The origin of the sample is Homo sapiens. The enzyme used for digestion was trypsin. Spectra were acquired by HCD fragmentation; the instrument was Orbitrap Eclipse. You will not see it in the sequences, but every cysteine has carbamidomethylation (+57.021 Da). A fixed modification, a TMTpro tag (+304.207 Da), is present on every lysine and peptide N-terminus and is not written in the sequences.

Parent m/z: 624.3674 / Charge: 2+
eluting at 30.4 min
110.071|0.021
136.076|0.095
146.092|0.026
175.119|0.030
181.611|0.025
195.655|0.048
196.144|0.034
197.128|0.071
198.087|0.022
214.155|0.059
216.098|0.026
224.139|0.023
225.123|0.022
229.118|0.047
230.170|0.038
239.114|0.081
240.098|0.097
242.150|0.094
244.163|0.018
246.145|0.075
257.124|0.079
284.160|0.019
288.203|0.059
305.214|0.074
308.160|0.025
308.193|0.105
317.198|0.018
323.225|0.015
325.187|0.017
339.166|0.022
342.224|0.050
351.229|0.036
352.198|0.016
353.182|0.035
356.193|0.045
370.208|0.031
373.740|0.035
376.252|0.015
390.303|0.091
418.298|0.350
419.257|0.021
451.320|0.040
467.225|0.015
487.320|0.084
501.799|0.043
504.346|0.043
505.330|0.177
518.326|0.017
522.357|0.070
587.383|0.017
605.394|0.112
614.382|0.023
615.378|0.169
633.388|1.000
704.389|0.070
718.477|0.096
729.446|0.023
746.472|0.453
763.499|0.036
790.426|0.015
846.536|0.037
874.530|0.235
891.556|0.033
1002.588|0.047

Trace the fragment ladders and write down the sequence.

For precursor m/z 624.3674 and charge 2+: neutral mass 1246.720 Da.

In the b series, reading runs from the N-terminus and begins at a proton (1.007):
b1 418.298: +417.291 = L/I with the terminal +304.21
b2 505.330: +87.032 = S
b3 633.388: +128.058 = Q
b4 746.472: +113.084 = L/I
b5 874.530: +128.058 = Q
b6 1002.588: +128.058 = Q
Spacing between the final b ion and MH+ minus water: 227.13 = a gap (could be A + R, or L/I + N, or Q + V, in either order)

Together the steps give LSQLQQ[227.13 Da], with each open stretch written as its mass. Read L as L or I.

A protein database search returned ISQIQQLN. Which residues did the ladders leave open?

227.13: LN, 227.127 by calculation
Its calculated mass is 1246.721 Da, and the precursor gives 1246.720.

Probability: 0.99
Ion assignments: 198.087: internal-SQ-H2O | 214.155: internal-QI-CO | 216.098: internal-SQ | 229.118: y(2)-NH3 | 242.150: internal-QI | 246.145: y(2) | 257.124: internal-QQ | 305.214: tag ion | 356.193: y(3)-H2O | 370.208: internal-QIQ | 390.303: a(1) | 418.298: b(1) | 487.320: b(2)-H2O | 505.330: b(2) | 605.394: a(3) | 615.378: b(3)-H2O | 633.388: b(3) | 718.477: a(4) | 729.446: b(4)-NH3 | 746.472: b(4) | 846.536: a(5) | 874.530: b(5) | 1002.588: b(6)